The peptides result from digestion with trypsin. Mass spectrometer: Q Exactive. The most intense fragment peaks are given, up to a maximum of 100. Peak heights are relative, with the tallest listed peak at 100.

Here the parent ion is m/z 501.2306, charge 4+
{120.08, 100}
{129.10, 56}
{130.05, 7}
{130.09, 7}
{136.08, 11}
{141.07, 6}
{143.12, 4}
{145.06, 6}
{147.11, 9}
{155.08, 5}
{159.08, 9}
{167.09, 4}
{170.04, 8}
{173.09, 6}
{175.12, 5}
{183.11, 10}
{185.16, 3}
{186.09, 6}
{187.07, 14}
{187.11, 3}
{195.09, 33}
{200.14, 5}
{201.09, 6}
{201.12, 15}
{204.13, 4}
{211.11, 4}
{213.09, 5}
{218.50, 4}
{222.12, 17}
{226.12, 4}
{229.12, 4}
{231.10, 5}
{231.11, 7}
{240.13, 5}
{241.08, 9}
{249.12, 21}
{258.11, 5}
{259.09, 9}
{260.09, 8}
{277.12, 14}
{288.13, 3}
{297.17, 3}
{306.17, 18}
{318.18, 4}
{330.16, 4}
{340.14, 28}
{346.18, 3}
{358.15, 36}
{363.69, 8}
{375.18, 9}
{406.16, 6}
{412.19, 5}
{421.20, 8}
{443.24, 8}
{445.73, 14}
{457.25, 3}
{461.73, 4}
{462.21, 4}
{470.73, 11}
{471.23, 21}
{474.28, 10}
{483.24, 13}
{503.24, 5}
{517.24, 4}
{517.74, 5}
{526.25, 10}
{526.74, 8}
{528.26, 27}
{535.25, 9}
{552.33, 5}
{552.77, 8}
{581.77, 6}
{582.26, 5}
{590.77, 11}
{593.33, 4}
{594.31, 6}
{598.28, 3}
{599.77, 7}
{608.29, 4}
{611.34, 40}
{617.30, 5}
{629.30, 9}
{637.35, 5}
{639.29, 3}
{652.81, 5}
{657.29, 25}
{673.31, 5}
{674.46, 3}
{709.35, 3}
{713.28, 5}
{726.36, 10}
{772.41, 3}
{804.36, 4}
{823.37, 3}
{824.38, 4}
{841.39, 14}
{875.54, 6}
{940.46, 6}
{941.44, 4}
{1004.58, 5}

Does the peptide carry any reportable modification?
The answer is no.

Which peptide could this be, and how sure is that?
HGYIGEFEEVDDHRNGK - 99%

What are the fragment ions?
147.11 y1, 204.13 y2, 318.18 y3, 474.28 y4, 611.34 y5, 306.17 y5(2+), 726.36 y6, 363.69 y6(2+), 841.39 y7, 421.20 y7(2+), 940.46 y8, 470.73 y8(2+), 535.25 y9(2+), 599.77 y10(2+), 673.31 y11(2+), 195.09 b2, 358.15 b3, 471.23 b4, 528.26 b5, 657.29 b6, 804.36 b7, 129.10 y1-H2O, 130.09 y1-NH3, 187.11 y2-NH3, 457.25 y4-NH3, 594.31 y5-NH3, 823.37 y7-H2O, 412.19 y7-H2O(2+), 461.73 y8-H2O(2+), 526.25 y9-H2O(2+), 526.74 y9-NH3(2+), 590.77 y10-H2O(2+), 340.14 b3-H2O, 639.29 b6-H2O, 167.09 a2, 330.16 a3, 443.24 a4, 629.30 a6, 159.08 internal-GE-CO, 187.07 internal-GE, 201.12 internal-EV-CO, 211.11 internal-EV-H2O, 229.12 internal-EV, 249.12 internal-EF-CO, 277.12 internal-EF, 406.16 internal-EFE, 120.08 imm F, 136.08 imm Y

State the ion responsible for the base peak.
For m/z 120.08, the assignment is imm F: the immonium ion of phenylalanine.

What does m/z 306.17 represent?
m/z 306.17 corresponds to y5(2+), i.e. the last 5 residues (HRNGK), charge 2+.